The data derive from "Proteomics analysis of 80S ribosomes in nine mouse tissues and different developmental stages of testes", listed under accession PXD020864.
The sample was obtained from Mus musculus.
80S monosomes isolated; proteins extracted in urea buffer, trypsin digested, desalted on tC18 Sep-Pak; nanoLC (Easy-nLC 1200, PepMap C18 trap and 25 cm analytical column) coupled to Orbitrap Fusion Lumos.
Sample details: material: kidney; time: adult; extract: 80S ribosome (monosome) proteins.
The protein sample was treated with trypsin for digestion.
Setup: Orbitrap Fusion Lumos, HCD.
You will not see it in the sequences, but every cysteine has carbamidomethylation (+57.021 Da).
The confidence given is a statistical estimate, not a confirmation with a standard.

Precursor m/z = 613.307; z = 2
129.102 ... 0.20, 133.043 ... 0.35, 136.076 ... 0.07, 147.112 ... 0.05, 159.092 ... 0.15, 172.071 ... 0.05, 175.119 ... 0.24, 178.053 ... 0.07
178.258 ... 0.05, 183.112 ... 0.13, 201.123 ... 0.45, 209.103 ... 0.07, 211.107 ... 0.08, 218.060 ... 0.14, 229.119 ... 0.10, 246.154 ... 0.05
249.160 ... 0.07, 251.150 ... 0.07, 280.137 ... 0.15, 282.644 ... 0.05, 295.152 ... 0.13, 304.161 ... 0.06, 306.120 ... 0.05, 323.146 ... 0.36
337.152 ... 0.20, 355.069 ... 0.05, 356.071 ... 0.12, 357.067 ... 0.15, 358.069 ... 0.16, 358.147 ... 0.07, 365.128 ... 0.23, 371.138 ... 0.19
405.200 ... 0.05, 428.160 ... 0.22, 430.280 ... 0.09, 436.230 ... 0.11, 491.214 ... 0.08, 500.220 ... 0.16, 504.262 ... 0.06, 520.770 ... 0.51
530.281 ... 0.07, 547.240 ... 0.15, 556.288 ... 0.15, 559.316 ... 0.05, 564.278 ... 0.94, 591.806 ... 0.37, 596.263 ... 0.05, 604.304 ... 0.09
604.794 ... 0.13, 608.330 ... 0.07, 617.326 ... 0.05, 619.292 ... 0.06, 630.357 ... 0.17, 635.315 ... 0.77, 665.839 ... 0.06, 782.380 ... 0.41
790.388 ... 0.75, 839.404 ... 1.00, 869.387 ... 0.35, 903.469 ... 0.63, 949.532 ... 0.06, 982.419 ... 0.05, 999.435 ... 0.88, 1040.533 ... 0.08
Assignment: [Carbamyl]-AAHLCAEAALR
Probability correct: 80%
Precursor neutral mass: 1224.599 Da
Annotation:
y1: 175.119
y4: 430.280
y5: 559.316
y6: 630.357
y7: 790.388
y8: 903.469
y9: 1040.533
y9 2+: 520.770
y10 2+: 556.288
b3: 323.146
b4: 436.230
b5: 596.263
a3: 295.152
precursor-H2O 2+: 604.304
precursor-NH3 2+: 604.794
immonium C(cam): 133.043